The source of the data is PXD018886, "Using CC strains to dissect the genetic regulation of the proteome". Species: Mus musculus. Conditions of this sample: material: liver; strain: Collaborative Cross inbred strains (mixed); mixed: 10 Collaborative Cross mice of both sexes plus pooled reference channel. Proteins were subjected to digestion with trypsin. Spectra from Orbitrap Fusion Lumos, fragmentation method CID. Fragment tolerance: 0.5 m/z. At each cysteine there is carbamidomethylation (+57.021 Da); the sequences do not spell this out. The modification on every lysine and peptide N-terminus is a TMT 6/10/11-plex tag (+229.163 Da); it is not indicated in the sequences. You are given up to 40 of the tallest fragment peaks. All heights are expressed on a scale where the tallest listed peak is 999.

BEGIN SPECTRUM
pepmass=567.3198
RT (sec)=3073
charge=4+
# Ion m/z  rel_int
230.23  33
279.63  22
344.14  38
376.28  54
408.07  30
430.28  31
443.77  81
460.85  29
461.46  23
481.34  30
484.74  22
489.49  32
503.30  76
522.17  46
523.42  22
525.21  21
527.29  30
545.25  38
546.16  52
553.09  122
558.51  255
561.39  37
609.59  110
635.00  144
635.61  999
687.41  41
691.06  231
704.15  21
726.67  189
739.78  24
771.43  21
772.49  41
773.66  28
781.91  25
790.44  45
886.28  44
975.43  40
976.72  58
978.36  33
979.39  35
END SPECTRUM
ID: EAQEQAYLVHIEHLK
Match confidence: confident
Mods: only the fixed ones
Share of listed intensity explained: 37%
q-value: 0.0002
Species: Mus musculus
Precursor neutral mass: 2265.250 Da
Order not shown by the fragments: E1-A2, V9-H13
Annotation:
- 376.28: y1
- 489.49: y2
- 553.09: y7^2
- 609.59: y8^2
- 726.67: y10^2
- 790.44: y11^2
- 430.28: b2
- 558.51: b3
- 687.41: b4
- 443.77: b6^2
- 691.06: y9^2 or b10-H2O^2